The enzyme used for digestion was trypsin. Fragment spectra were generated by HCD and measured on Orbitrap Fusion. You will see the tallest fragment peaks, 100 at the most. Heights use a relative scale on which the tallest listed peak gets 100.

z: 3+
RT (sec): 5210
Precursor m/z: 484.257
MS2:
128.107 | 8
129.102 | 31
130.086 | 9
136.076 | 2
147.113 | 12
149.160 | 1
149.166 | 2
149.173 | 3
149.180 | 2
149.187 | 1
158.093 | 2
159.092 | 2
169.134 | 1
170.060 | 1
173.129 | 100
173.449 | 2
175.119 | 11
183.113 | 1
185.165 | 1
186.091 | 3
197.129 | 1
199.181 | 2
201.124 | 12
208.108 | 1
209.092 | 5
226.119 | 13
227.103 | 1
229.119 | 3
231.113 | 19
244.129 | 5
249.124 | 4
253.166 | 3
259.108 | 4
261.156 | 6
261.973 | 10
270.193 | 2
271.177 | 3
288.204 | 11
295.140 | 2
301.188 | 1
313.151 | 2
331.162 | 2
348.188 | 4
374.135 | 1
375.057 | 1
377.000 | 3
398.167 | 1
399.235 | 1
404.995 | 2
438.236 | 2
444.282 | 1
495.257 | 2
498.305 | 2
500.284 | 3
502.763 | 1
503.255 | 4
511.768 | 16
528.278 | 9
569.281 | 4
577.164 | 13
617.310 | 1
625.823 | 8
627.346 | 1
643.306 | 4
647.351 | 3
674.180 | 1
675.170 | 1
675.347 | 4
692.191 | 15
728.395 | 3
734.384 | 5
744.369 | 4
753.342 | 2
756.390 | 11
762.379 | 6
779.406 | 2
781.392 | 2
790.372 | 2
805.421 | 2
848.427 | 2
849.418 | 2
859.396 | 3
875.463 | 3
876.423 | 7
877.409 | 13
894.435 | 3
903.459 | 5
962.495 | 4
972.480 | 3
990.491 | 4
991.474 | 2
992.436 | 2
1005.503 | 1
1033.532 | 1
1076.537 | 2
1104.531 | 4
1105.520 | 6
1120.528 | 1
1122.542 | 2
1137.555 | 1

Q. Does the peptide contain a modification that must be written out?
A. No.

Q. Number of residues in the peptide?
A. It contains 12 residues.

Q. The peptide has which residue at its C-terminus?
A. Lysine [K].

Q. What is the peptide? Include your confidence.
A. SILDLREEFSNK, 0.99

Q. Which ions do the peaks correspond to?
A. 129.10 = y1-H2O, 130.09 = y1-NH3, 147.11 = y1, 173.13 = a2, 183.11 = b2-H2O, 201.12 = b2, 244.13 = y2-NH3, 261.16 = y2, 331.16 = y3-NH3, 348.19 = y3, 399.24 = int LRE, 495.26 = y4, 498.31 = int LDLR, 502.76 = y8-H2O 2+, 503.26 = y8-NH3 2+, 511.77 = y8 2+, 528.28 = int LREE, 569.28 = y9 2+, 617.31 = y10-NH3 2+, 625.82 = y10 2+, 753.34 = y6, 1005.50 = y8-NH3, 1120.53 = y9-NH3, 1137.56 = y9